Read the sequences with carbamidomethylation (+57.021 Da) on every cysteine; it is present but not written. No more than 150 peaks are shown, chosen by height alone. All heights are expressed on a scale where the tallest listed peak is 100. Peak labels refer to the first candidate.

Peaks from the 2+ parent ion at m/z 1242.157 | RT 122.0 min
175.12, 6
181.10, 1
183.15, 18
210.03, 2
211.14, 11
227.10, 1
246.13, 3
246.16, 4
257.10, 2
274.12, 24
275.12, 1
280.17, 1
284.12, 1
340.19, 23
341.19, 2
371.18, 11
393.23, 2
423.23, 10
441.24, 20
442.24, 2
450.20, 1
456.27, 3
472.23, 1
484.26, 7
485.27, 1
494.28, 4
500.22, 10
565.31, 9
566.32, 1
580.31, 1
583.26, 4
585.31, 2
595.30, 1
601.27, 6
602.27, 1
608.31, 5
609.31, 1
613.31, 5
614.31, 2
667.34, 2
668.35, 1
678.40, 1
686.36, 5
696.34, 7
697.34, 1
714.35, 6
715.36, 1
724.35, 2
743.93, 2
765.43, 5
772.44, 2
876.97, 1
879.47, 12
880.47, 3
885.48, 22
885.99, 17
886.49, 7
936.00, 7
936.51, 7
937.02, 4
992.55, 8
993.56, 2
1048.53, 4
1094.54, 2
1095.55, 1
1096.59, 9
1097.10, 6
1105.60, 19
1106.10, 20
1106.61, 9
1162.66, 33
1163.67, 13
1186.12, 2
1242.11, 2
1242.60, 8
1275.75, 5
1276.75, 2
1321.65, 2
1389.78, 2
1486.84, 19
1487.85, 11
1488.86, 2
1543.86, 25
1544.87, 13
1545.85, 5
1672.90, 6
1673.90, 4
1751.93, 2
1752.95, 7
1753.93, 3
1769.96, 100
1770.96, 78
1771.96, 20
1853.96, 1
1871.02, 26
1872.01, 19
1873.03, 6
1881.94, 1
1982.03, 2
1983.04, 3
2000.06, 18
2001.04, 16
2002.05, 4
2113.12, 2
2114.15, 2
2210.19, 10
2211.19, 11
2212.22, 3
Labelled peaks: 175.12 is y1 +R | 246.16 is y2 +A | 393.23 is y3 +F | 494.28 is y4 +T | 565.31 is y5 +A | 678.40 is y6 +L | 765.43 is y7 +S | 879.47 is y8 +N | 992.55 is y9 +I | 1162.66 is y11 +GL | 1275.75 is y12 +I | 1389.78 is y13 +N | 1486.84 is y14 +P | 743.93 is y14(2+) | 1543.86 is y15 +G | 772.44 is y15(2+) | 1672.90 is y16 +E | 1769.96 is y17 +P | 885.48 is y17(2+) | 1871.02 is y18 +T | 936.00 is y18(2+) | 2000.06 is y19 +E | 2113.12 is y20 +I | 2210.19 is y21 +P | 1105.60 is y21(2+) | 274.12 is b2 +IC | 371.18 is b3 +P | 484.26 is b4 +I | 613.31 is b5 +E | 714.35 is b6 +T | 1094.54 is b10 | 1321.65 is b12 +NI | 1751.93 is y17-H2O | 1752.95 is y17-NH3 | 876.97 is y17-NH3(2+) | 1853.96 is y18-NH3 | 1982.03 is y19-H2O | 1983.04 is y19-NH3 | 1096.59 is y21-H2O(2+) | 595.30 is b5-H2O | 696.34 is b6-H2O | 246.13 is a2 | 456.27 is a4 | 585.31 is a5 | 686.36 is a6 | 183.15 is internal-PI-CO | 211.14 is internal-PI | 227.10 is internal-PE | 284.12 is internal-PEG | 340.19 is internal-PIE | 441.24 is internal-PIET | 500.22 is internal-CPIE | 608.31 is internal-PEGPNI | 667.34 is internal-PIETPE | 275.12 is b2 iso1 | 341.19 is internal-PIE iso1 | 442.24 is internal-PIET iso1 | 485.27 is b4 iso1 | 566.32 is y5 iso1 | 614.31 is b5 iso1 | 697.34 is b6-H2O iso1 | 715.36 is b6 iso1 | 885.99 is y17(2+) iso1 | 886.49 is y17(2+) iso2 | 936.51 is y18(2+) iso1 | 937.02 is y18(2+) iso2 | 993.56 is y9 iso1 | 1095.55 is b10 iso1 | 1097.10 is y21-H2O(2+) iso1 | 1106.10 is y21(2+) iso1 | 1106.61 is y21(2+) iso2 | 1163.67 is y11 iso1 | 1276.75 is y12 iso1 | 1544.87 is y15 iso1 | 1673.90 is y16 iso1 | 1770.96 is y17 iso1 | 1771.96 is y17 iso2 | 1872.01 is y18 iso1 | 1873.03 is y18 iso2 | 2211.19 is y21 iso1
Potential peptides:
* ICPIETPEGPNIGLINSLATFAR (0.99)
Modifications: only the fixed ones
Elemental formula: C110H179N29O34S
Calculated monoisotopic mass: 2482.2890 Da
Share of listed intensity explained: 89%
Backbone bonds with an ion: 20 of 22
Precursor neutral mass: 2482.299 Da

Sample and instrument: The enzyme used for digestion was trypsin. Acquired on Q Exactive.